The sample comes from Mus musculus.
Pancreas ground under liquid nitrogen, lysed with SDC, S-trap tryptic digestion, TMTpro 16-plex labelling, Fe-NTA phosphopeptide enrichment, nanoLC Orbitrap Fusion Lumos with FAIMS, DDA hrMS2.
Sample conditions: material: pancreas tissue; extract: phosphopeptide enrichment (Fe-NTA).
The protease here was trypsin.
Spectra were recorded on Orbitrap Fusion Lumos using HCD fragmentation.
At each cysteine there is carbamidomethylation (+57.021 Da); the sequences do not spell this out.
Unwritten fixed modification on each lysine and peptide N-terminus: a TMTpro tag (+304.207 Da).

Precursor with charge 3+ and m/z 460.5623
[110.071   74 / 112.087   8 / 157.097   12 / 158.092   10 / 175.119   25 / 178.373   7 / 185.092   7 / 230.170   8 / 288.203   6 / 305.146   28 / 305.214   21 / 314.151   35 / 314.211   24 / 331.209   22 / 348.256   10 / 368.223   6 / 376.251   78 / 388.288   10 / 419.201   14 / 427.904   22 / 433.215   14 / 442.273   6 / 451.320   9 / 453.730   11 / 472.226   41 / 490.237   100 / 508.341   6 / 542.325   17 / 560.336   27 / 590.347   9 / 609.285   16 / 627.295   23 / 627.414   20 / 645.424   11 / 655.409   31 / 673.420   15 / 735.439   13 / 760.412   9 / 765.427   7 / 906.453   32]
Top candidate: APS[Phospho]IHGGSGGR
P(correct): 0.85
Alternative assignments: APSIHGGS[Phospho]GGR, probability 0.10
These differ only in where the modification sits.
Elemental formula: C48[13C]7H92N17[15N]2O20P; Calculated mass: 1378.6679 Da; Explained intensity: 71%; Taxon: Mus musculus
Annotated peaks for the first candidate: y6 = 490.237, b1 = 376.251, imm H = 110.071, y6-H2O = 472.226, y7²⁺ = 314.151, y10-H3PO4 = 906.453, b4-H3PO4 = 655.409, y7-H2O²⁺ = 305.146, y1 = 175.119, y7 = 627.295, precursor-H3PO4³⁺ = 427.904, cleaved tag = 305.214, b3-H3PO4 = 542.325, y7-H2O = 609.285, y5 = 433.215, y10-H3PO4²⁺ = 453.730, y1-NH3 = 158.092, a1 = 348.256, imm R-NH3 = 112.087